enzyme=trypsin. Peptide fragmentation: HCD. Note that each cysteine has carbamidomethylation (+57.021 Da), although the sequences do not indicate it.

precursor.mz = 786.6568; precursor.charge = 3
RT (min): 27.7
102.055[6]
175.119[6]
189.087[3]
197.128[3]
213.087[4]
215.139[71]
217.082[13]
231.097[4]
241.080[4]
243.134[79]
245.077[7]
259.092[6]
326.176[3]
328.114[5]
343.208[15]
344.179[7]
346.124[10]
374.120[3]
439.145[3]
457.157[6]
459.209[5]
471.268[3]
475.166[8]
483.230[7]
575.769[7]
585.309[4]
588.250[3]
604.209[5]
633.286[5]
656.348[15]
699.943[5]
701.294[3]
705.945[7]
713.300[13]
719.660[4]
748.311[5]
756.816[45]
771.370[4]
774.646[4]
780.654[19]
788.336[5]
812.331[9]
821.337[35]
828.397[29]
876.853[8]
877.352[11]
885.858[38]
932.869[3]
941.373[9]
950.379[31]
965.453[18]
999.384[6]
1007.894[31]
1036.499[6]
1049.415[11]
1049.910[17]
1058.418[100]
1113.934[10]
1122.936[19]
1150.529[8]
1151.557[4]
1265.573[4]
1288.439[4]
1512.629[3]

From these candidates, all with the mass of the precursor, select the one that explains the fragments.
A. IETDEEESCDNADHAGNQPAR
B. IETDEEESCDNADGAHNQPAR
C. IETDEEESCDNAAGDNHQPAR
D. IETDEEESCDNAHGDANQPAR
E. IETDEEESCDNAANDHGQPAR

Option D, IETDEEESCDNAHGDANQPAR. Matched b and y fragment ions: 24 for A, 24 for B, 23 for C, 26 for D and 23 for E.

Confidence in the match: high, 99%
What each peak is: imm. E 102.055; y1 175.119; int. TD-CO 189.087; int. ET-H2O 213.087; a2 215.139; int. TD 217.082; int. ET 231.097; int. EE-H2O 241.080; b2 243.134; int. DE 245.077; int. EE 259.092; int. ETD-H2O 328.114; y3 343.208; b3 344.179; int. ETD 346.124; int. DEE 374.120; b4 459.209; y4 471.268; int. ETDE 475.166; y9 2+ 483.230; y11 2+ 575.769; y5 585.309; b5 588.250; y12 2+ 633.286; y6 656.348; y19 3+ 705.945; y13 2+ 713.300; y14 2+ 756.816; y7 771.370; parent-H2O 3+ 780.654; y15-H2O 2+ 812.331; y15 2+ 821.337; y8 828.397; y16-H2O 2+ 876.853; y16-NH3 2+ 877.352; y16 2+ 885.858; y17-H2O 2+ 941.373; y17 2+ 950.379; y9 965.453; y18 2+ 1007.894; y10 1036.499; y19-H2O 2+ 1049.415; y19-NH3 2+ 1049.910; y19 2+ 1058.418; y20-H2O 2+ 1113.934; y20 2+ 1122.936; y11 1150.529; y14 1512.629